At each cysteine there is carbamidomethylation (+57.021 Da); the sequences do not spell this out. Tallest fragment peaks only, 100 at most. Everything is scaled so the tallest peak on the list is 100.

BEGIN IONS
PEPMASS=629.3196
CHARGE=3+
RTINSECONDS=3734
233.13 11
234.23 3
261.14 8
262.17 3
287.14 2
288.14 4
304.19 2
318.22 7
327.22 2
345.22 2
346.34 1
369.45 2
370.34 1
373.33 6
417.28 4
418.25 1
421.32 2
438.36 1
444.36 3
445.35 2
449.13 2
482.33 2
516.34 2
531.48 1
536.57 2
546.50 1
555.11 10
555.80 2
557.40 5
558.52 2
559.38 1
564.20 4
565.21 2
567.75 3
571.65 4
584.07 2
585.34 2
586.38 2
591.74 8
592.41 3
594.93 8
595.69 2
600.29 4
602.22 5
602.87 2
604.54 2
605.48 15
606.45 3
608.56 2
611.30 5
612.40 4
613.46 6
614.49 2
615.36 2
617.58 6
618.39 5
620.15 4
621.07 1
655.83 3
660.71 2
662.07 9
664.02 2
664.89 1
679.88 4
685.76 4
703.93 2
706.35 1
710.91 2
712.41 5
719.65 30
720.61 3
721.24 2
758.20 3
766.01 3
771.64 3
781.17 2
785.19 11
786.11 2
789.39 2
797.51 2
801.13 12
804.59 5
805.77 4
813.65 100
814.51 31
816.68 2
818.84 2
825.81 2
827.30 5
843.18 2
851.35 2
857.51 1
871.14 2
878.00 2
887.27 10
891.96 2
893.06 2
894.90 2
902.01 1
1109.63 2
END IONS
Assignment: LFGMDLTPGAIGCALGHR (confidence 99%)
Mass error: +1.6 ppm | Bonds covered: 7 of 17 | Source protein: Glycosyltransferase family-like protein, putative (Tb11.02.1400, Q386C4) | Location: 169-186 | Observed mass: 1884.937 Da
Ion assignments:
a2+: 233.13
b2+: 261.14
b3+: 318.22
y11++: 555.11
b5+: 564.20
y17+++: 591.74
y12++: 605.48
y13++: 662.07
y14++: 719.65
y15++: 785.19
y16++: 813.65
y17++: 887.27

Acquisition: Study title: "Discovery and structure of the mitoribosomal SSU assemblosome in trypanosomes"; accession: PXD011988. Source organism: Trypanosoma brucei brucei TREU927. Experimental condition: strain: TREU927; material: affinity-purified mitoribosomal small subunit assembly intermediate. Proteins were subjected to digestion with trypsin. Spectra from LTQ Orbitrap Elite. Expect fragment mass errors of up to 0.5 m/z.